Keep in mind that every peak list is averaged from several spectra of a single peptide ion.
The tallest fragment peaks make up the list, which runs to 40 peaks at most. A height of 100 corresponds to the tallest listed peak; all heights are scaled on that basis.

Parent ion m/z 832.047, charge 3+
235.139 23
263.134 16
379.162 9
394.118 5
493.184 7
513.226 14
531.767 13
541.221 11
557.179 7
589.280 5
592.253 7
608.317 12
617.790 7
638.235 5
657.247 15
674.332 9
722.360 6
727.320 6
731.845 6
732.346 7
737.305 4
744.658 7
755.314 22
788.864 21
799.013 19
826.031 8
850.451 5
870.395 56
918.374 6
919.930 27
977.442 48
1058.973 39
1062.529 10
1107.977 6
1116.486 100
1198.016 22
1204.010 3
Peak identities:
235.139,a2
263.134,b2
394.118,int. DYD
493.184,int. DYDV
513.226,a4
531.767,y9^2
541.221,b4
557.179,int. YDYD
589.280,y10^2
608.317,y5
617.790,y11^2
638.235,b5-H2O
674.332,y12^2
722.360,y6
727.320,a6
731.845,y13^2
732.346,y13^2+i
737.305,b6-H2O
744.658,y19^3
755.314,b6
788.864,y14^2
799.013,y20^3
826.031,prec-H2O^3
850.451,y7
870.395,y15^2
918.374,b7
919.930,y16^2
977.442,y17^2
1058.973,y18^2
1062.529,y9
1107.977,y19-NH3^2
1116.486,y19^2
1198.016,y20^2
Candidate sequences:
#1 VYDYDVYNDLGDPDKNPAHQR - 0.99
PTMs: none
Molecular formula: C109H156N30O38
Bonds covered: 15 of 20

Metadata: Sample source (organism): Zea mays. These are CID spectra.